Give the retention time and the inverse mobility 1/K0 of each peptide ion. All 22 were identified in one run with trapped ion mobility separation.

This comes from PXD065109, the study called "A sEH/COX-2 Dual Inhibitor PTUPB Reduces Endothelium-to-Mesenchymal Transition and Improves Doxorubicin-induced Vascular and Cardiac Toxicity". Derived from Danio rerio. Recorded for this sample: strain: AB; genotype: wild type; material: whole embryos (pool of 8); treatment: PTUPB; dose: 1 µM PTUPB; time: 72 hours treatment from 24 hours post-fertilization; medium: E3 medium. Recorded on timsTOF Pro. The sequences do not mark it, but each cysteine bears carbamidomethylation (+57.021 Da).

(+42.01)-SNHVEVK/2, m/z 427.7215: 19.2 min, 1/K0 0.764
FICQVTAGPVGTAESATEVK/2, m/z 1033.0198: 55.5 min, 1/K0 1.144
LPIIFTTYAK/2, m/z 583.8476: 67.8 min, 1/K0 0.882
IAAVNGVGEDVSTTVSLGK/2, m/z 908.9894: 55.3 min, 1/K0 1.108
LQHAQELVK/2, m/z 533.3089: 22.0 min, 1/K0 0.884
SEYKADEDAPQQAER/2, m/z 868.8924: 20.3 min, 1/K0 1.019
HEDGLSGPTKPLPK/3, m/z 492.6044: 23.8 min, 1/K0 0.829
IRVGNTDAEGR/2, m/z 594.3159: 20.2 min, 1/K0 0.890
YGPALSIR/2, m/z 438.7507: 56.8 min, 1/K0 0.765
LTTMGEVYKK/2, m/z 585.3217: 25.3 min, 1/K0 0.902
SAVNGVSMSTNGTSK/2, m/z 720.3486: 24.1 min, 1/K0 0.938
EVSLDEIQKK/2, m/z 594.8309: 27.5 min, 1/K0 0.892
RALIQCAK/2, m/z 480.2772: 20.7 min, 1/K0 0.813
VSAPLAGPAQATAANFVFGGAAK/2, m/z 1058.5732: 66.9 min, 1/K0 1.204
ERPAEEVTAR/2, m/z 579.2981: 19.2 min, 1/K0 0.859
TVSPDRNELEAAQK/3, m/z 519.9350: 23.6 min, 1/K0 0.745
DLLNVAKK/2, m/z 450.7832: 27.9 min, 1/K0 0.793
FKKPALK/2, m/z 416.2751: 68.4 min, 1/K0 0.734
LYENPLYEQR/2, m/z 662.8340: 54.8 min, 1/K0 0.929
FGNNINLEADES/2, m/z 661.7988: 38.1 min, 1/K0 0.876
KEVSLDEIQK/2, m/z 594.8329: 26.8 min, 1/K0 0.862
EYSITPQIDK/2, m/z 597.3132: 50.5 min, 1/K0 0.871